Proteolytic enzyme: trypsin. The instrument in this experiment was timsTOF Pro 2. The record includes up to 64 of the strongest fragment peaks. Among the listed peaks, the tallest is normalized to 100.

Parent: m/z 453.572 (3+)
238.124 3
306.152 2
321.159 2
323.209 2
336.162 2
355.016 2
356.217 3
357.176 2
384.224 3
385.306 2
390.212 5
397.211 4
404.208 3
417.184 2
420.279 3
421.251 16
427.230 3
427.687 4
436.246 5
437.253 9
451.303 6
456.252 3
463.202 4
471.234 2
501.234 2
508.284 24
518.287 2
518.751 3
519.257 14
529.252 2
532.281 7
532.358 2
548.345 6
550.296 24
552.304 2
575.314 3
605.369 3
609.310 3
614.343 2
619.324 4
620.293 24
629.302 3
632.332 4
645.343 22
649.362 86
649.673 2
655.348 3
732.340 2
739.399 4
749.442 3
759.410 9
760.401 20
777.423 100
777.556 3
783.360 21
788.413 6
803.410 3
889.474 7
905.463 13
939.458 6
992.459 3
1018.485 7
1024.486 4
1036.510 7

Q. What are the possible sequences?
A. {"PPKPGVYTETNR": "99%"}

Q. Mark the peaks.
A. {"390.21": "y3", "519.26": "y4", "620.29": "y5", "783.36": "y6", "939.46": "y8", "1036.51": "y9", "518.75": "y9^2", "323.21": "b3", "739.40": "b7", "501.23": "y4-H2O", "1018.49": "y9-H2O"}

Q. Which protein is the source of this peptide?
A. Sciellin (SCEL, O95171), residues 213 to 224.

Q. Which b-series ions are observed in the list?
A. b3 and b7.

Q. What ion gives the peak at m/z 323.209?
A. The signal at m/z 323.209 is annotated b3: the first 3 residues (PPK), charge 1+.